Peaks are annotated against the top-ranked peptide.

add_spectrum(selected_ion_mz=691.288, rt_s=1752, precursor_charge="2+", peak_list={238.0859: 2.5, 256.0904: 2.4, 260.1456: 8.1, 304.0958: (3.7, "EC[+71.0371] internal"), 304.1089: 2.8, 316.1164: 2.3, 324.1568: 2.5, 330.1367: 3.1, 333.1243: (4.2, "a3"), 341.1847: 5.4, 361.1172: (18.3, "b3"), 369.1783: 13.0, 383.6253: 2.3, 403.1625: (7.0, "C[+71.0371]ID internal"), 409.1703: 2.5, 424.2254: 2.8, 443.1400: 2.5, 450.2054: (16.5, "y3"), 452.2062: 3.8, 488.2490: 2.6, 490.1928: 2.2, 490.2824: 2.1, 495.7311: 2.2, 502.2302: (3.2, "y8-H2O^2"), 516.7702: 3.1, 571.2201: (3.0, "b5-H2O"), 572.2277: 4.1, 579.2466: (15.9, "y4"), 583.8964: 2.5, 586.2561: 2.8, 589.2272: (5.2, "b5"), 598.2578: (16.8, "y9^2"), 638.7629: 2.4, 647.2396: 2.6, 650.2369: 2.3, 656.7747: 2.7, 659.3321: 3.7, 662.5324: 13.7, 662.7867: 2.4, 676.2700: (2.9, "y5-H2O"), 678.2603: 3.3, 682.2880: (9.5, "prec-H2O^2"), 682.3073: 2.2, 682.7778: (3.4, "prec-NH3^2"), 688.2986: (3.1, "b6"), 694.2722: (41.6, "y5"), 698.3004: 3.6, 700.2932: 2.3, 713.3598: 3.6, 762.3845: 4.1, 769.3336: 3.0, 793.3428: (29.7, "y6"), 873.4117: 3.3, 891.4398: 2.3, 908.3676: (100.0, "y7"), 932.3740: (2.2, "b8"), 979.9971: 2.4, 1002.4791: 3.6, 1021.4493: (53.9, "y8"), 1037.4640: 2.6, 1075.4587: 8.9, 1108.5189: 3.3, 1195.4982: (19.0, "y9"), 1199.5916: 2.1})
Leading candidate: GEC[+71.0371]IDVDEC[+71.0371]EK (0.99)
Explained intensity: 69% | Backbone bonds with an ion: 7 of 10 | Organism: Homo sapiens | Precursor neutral mass: 1380.561 Da

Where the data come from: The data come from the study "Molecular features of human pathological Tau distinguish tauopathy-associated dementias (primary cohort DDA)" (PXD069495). Sample organism: Homo sapiens. The sample: material: cerebral cortex; clinical group: chronic traumatic encephalopathy; extract: sarkosyl-insoluble fraction. Protease used: trypsin. Mass spectrometer used: timsTOF Pro.